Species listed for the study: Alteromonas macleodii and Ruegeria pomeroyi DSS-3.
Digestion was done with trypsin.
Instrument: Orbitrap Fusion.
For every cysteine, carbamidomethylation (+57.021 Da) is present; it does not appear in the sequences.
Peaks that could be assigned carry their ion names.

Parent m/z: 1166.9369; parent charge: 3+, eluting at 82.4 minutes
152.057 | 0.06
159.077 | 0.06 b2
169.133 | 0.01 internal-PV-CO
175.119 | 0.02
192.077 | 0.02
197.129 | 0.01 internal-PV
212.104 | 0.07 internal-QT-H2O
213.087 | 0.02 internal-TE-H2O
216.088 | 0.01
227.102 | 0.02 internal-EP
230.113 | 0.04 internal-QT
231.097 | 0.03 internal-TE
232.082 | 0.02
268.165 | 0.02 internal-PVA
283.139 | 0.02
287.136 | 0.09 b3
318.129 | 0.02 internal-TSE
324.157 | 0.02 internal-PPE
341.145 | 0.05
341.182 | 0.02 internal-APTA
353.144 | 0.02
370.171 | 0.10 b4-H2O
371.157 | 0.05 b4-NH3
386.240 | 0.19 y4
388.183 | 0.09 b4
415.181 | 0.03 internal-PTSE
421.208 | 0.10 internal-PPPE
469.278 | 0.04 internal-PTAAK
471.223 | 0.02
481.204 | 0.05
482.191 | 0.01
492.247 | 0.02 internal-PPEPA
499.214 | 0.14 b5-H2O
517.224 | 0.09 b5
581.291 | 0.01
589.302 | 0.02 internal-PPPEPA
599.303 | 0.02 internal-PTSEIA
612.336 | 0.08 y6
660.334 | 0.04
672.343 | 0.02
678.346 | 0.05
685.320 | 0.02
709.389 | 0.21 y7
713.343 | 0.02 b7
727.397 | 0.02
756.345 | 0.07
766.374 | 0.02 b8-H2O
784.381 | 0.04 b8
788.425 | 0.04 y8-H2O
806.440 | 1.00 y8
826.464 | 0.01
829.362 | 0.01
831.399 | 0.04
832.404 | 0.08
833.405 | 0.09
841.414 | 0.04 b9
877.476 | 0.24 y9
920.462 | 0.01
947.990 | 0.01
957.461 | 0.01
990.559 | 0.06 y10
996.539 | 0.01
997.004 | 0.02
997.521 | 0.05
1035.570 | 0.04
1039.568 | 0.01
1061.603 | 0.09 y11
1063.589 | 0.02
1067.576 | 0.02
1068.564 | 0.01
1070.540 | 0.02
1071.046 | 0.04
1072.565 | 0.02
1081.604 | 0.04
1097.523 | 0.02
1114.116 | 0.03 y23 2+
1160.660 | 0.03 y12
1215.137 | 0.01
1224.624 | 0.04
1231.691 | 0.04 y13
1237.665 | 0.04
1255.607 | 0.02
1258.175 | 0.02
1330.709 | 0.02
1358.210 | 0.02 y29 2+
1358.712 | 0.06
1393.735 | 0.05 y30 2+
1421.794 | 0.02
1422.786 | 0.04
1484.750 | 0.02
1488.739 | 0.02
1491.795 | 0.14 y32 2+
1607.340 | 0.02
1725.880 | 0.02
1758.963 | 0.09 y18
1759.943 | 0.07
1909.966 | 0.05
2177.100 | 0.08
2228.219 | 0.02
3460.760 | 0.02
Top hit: SAQTEPVAGGSSEAPTAAKPTSEIAVAIAPPPEPAAK
Posterior probability: 99%
Mods: none
Calculated mass: 3497.7890 Da
Error: -0.0 ppm
Intensity explained: 68%
Bonds covered: 18 of 36
Species: Ruegeria pomeroyi
Measured neutral mass: 3497.789 Da
Order not shown by the fragments: S1-A2, P6-V7, G10-A14, P15-K19, P20-I24, P32-E33, P34-K37